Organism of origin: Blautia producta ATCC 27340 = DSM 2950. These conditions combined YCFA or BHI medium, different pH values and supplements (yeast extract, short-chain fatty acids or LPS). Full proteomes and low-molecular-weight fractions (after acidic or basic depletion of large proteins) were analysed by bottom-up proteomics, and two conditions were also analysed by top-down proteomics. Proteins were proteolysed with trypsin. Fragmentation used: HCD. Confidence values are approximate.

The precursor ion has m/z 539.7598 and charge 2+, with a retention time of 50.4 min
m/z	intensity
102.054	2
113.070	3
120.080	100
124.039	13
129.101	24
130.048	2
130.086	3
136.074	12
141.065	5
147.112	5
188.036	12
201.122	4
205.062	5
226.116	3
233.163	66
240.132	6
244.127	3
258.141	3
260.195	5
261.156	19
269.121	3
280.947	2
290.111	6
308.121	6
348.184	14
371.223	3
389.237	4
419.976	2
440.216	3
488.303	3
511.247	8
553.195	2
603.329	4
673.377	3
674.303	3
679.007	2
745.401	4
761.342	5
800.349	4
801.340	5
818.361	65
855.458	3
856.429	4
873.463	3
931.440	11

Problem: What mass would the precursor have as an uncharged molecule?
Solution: That works out to 1077.505 Da: (m/z − 1.00728) × 2.

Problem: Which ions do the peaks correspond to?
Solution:
120.080  Imm-F
129.101  y1-H2O
130.086  y1-NH3
136.074  Imm-Y
147.112  y1
233.163  a2
240.132  internal LGS-H2O
244.127  y2-NH3
258.141  internal LGS
261.156  b2
290.111  internal GSY-H2O
308.121  internal GSY
348.184  y3
511.247  y4
674.303  y5
761.342  y6
800.349  b7-H2O
801.340  y7-NH3
818.361  b7
931.440  y8

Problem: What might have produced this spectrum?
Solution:
* FLGSYYSNK [0.90]

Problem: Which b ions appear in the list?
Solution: b2 and b7.

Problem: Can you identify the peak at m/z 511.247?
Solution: Peak at m/z 511.247, assigned y4: the last 4 residues (YSNK), charge 1+.

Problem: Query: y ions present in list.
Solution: y1, y3, y4, y5, y6 and y8.

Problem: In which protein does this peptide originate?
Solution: Pyruvate, phosphate dikinase (ppdK, A0ABX6JF43), residues 785 to 793.